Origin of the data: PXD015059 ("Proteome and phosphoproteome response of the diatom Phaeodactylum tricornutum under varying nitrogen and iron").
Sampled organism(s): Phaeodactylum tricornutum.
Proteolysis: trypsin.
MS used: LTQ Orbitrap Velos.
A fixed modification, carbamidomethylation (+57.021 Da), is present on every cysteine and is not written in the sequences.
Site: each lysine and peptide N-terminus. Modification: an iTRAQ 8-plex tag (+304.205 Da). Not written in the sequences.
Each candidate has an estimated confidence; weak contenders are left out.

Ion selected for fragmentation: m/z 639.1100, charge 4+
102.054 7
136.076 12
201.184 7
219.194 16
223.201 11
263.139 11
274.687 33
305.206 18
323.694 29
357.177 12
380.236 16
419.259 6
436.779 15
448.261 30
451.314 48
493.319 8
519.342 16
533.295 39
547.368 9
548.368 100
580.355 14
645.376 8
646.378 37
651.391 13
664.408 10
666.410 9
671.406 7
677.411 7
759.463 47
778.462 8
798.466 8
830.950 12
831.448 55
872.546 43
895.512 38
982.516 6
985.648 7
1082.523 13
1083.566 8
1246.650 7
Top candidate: NNILIIENLETGM[Oxidation]TEPK, probability 0.99
Mods: oxidation on M13 | Mass error: +5.0 ppm | Matched intensity: 50% | Bond coverage: 11 of 16 | Residues the ladder does not order: I6-E10, G12-M13
Fragment ions: 102.054 is immonium E, 274.687 is y2++, 357.177 is int IEN, 419.259 is b1, 451.314 is y1, 533.295 is b2, 548.368 is y2, 646.378 is b3, 677.411 is y3, 759.463 is b4, 778.462 is y4, 872.546 is b5, 982.516 is y6, 1083.566 is y7